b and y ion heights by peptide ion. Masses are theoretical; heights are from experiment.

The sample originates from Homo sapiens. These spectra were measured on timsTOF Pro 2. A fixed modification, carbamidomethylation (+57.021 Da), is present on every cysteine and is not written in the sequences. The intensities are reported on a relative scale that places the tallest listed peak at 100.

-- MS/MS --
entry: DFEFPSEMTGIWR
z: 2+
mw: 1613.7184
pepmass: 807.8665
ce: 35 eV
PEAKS
539.214 100 <b4> / 852.341 83 <b7> / 392.145 58 <b3> / 531.304 55 <y4> / 763.392 50 <y6>
263.103 40 <b2> / 983.382 39 <b8> / 1076.519 35 <y9> / 1223.588 27 <y10> / 1352.630 24 <y11>
632.352 20 <y5> / 361.198 10 <y2>

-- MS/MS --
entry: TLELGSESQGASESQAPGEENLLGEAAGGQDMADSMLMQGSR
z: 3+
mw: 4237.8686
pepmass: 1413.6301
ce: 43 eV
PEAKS
909.428 100 <y8> / 447.231 79 <y4> / 1583.690 79 <y31^2> / 1332.589 77 <y26^2> / 262.151 75 <y2>
319.172 73 <y3> / 578.271 71 <y5> / 927.893 71 <y18^2> / 1012.945 69 <y20^2> / 792.334 65 <y15^2>
1073.511 65 <b11> / 730.362 64 <b7> / 1126.509 64 <y22^2> / 1289.586 64 <b13> / 1368.107 64 <y27^2>
1504.676 64 <b15> / 1160.543 57 <b12> / 691.356 53 <y6> / 1575.713 53 <b16> / 1095.492 52 <y10>
1526.640 49 <y14> / 945.452 47 <b9> / 956.403 45 <y19^2> / 822.396 44 <y7> / 1341.560 32 <y12>
1024.455 13 <y9>

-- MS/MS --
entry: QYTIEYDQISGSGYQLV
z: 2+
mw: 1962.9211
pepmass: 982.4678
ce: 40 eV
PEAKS
798.367 100 <b6> / 723.367 86 <y7> / 810.399 66 <y8> / 1051.542 62 <y10> / 522.292 48 <y4>
923.483 39 <y9> / 1154.536 36 <b9> / 1166.569 14 <y11> / 1041.452 12 <b8>